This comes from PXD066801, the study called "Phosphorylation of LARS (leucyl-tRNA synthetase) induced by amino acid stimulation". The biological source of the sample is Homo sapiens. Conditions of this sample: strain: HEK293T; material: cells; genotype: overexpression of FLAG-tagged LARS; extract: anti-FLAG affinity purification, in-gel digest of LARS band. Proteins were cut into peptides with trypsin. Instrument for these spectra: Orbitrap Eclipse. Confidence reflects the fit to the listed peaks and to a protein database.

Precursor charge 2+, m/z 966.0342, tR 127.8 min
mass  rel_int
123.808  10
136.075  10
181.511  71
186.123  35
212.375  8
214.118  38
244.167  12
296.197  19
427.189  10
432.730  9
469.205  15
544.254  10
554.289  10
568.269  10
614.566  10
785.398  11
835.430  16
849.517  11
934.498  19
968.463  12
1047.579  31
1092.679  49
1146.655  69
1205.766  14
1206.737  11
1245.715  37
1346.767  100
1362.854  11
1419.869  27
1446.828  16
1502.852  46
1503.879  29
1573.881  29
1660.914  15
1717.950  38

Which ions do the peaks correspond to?
y7 835.43
y8 934.50
y9 1047.58
y10 1146.66
y11 1245.72
y12 1346.77
y14 1502.85
y15 1573.88
y16 1660.91
y17 1717.95
b2 214.12
b6-NH3 469.21
b7-NH3 568.27
a2 186.12

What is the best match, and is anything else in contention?
NVGSAGVTVVIVRDDLLGF
Confidence: confident
Alternatives: none

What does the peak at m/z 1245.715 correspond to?
m/z 1245.715 represents y11, namely the last 11 residues (VVIVRDDLLGF), charge 1+.

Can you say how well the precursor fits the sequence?
Computed m/z 966.0335, giving +0.8 ppm error.

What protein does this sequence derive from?
Phosphoserine aminotransferase (PSAT1, Q9Y617), residues 201 to 219.

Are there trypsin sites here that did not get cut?
1 in total, after R13.